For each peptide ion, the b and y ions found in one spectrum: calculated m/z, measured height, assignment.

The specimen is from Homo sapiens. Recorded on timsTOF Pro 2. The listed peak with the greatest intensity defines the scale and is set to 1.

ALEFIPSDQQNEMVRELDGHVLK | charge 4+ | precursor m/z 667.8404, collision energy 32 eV
1129.5524 | 0.561 (b10+); 1048.0155 | 0.951 (y18++); 898.4596 | 0.720 (y15++); 770.4011 | 1.000 (y13++); 574.3235 | 0.792 (b5+); 461.2395 | 0.293 (b4+); 314.1711 | 0.927 (b3+)

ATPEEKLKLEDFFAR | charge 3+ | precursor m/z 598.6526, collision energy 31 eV
1524.8057 | 0.034 (y12+); 1395.7631 | 0.089 (y11+); 1266.7205 | 0.030 (y10+); 1139.6306 | 0.071 (b10+); 1138.6255 | 0.075 (y9+); 1025.5415 | 0.171 (y8+); 897.5040 | 0.015 (b8+); 897.4465 | 0.414 (y7+);
861.9567 | 0.092 (y14++); 811.4329 | 1.000 (y13++); 784.3624 | 0.338 (y6+); 769.4091 | 0.109 (b7+); 762.9065 | 0.523 (y12++); 698.3852 | 0.366 (y11++); 656.3250 | 0.109 (b6+); 655.3198 | 0.397 (y5+);
633.8639 | 0.102 (y10++); 570.3190 | 0.131 (b10++); 569.8164 | 0.129 (y9++); 540.2929 | 0.180 (y4+); 513.2744 | 0.154 (y8++); 449.2269 | 0.072 (y7++); 393.2245 | 0.279 (y3+); 385.2082 | 0.066 (b7++)

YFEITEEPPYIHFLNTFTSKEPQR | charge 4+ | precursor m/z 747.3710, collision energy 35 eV
1217.6055 | 0.367 (y20++); 1207.6066 | 0.172 (y10+); 1167.0817 | 0.391 (y19++); 1102.5604 | 0.805 (y18++); 1093.5636 | 0.164 (y9+); 1038.0391 | 0.578 (y17++); 989.5127 | 1.000 (y16++); 940.9863 | 0.906 (y15++);
912.3986 | 0.766 (b7+); 845.4476 | 0.242 (y7+); 802.9126 | 0.844 (y13++); 744.3999 | 0.430 (y6+); 657.3679 | 0.172 (y5+); 654.3134 | 0.531 (b5+); 553.2657 | 0.578 (b4+); 440.1816 | 0.656 (b3+);
400.2303 | 0.250 (y3+); 311.1390 | 0.672 (b2+)

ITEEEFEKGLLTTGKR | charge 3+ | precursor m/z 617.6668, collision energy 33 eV
973.6153 | 0.482 (y9+); 869.4545 | 0.938 (y15++); 845.5203 | 0.473 (y8+); 818.9307 | 1.000 (y14++); 788.4988 | 0.098 (y7+); 754.4094 | 0.625 (y13++); 749.3352 | 0.080 (b6+); 675.4148 | 0.750 (y6+);
625.3668 | 0.956 (y11++); 562.3307 | 0.812 (y5+)

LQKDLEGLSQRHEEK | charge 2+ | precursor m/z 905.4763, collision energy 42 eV
1440.7078 | 0.247 (y12+); 1325.6808 | 0.137 (y11+); 1268.6957 | 0.616 (b11+); 1083.5542 | 0.123 (y9+); 897.5040 | 0.548 (b8+); 826.4166 | 0.548 (y6+); 727.3985 | 0.123 (b6+); 698.3580 | 1.000 (y5+);
485.2718 | 0.685 (b4+)

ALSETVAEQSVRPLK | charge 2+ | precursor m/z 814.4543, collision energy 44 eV
1227.7056 | 0.647 (y11+); 1126.6578 | 0.741 (y10+); 1027.5895 | 0.965 (y9+); 956.5524 | 0.659 (y8+); 827.5098 | 0.694 (y7+); 801.3989 | 0.482 (b8+); 699.4512 | 0.670 (y6+); 672.3563 | 0.659 (b7+);
612.4191 | 0.659 (y5+); 601.3192 | 0.859 (b6+); 513.3508 | 1.000 (y4+); 502.2508 | 0.812 (b5+); 357.2496 | 0.894 (y3+)

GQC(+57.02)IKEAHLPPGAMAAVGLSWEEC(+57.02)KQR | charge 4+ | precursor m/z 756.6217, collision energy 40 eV
1533.7478 | 0.231 (y13+); 1462.7107 | 0.171 (y12+); 1391.6736 | 0.082 (y11+); 1292.6052 | 0.405 (y10+); 1235.5837 | 0.199 (y9+); 1154.5699 | 0.085 (y21++); 1152.5668 | 0.222 (b22++); 1134.5724 | 0.184 (b10+);
1122.4996 | 0.487 (y8+); 1050.5219 | 0.158 (y19++); 1037.5197 | 1.000 (b9+); 1035.4677 | 0.332 (y7+); 995.0059 | 0.108 (b20++); 993.9799 | 0.544 (y18++); 951.4899 | 0.370 (b19++); 945.4535 | 0.696 (y17++);
924.4356 | 0.522 (b8+); 896.9271 | 0.430 (y16++); 894.9478 | 0.196 (b18++); 866.4371 | 0.263 (b17++); 849.3883 | 0.256 (y6+); 832.8978 | 0.282 (y14++); 816.9029 | 0.247 (b16++); 787.3767 | 0.323 (b7+);
781.3843 | 0.304 (b15++); 767.3776 | 0.288 (y13++); 745.8658 | 0.237 (b14++); 731.8590 | 0.184 (y12++); 720.3458 | 0.424 (y5+); 716.3396 | 0.136 (b6+); 696.3405 | 0.418 (y11++); 680.3455 | 0.237 (b13++);
646.8062 | 0.525 (y10++); 644.8270 | 0.307 (b12++); 618.2955 | 0.310 (y9++); 591.3032 | 0.203 (y4+); 587.2970 | 0.215 (b5+); 567.7899 | 0.484 (b10++); 561.7535 | 0.316 (y8++); 519.2635 | 0.282 (b9++);
518.2375 | 0.269 (y7++); 462.7214 | 0.756 (b8++); 459.2020 | 0.120 (b4+); 431.2725 | 0.658 (y3+); 425.1978 | 0.307 (y6++); 346.1180 | 0.231 (b3+); 303.1775 | 0.301 (y2+)